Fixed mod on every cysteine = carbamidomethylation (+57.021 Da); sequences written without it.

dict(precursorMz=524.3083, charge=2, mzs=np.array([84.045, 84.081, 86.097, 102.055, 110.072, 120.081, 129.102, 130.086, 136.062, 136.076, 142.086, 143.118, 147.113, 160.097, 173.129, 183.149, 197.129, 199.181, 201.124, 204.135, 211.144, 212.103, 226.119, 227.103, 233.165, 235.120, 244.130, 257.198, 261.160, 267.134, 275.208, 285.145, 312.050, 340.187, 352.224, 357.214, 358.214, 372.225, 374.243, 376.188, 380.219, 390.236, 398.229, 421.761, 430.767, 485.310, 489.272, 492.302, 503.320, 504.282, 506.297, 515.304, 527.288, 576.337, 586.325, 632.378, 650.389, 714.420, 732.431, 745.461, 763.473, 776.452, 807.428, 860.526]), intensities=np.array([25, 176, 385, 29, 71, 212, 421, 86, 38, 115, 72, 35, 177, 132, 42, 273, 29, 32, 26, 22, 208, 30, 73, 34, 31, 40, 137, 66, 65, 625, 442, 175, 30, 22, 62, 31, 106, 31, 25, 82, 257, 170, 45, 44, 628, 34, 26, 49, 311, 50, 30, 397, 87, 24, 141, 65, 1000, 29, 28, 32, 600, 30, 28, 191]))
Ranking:
#1 (+42.01)-ELLDFLKK, probable, 85%
#2 (+42.01)-ELLFDLKK, outside chance, 15%
The order of two neighbouring residues is in doubt.
Modified residues: acetylation on the N-terminus
Precursor mass error: +0.8 ppm
Intensity explained: 61%
Neutral mass: 1046.602 Da
Order not shown by the fragments: E1-L2, D4-L6
Labelled peaks (first sequence): {"immonium E-H2O": 84.045, "immonium K-NH3": 84.081, "immonium L/I": 86.097, "immonium E": 102.055, "immonium F": 120.081, "y1-H2O": 129.102, "y1-NH3": 130.086, "y1": 147.113, "int FL-CO": 233.165, "y2-H2O": 257.198, "int FL": 261.160, "b2-H2O": 267.134, "y2": 275.208, "b2": 285.145, "int LDF": 376.188, "b3-H2O": 380.219, "b3": 398.229, "int LLDF": 489.272, "int DFLK": 504.282, "prec-H2O^2": 515.304, "y5-H2O": 632.378, "y5": 650.389, "y6-H2O": 745.461, "y6": 763.473}

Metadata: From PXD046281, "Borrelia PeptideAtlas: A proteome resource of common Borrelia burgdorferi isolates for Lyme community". Sample origin: Borreliella burgdorferi. The sample: run type: fraction series; strain: B31-5A4; extract: total proteome, high pH reversed-phase fractionation; fraction: fraction 1.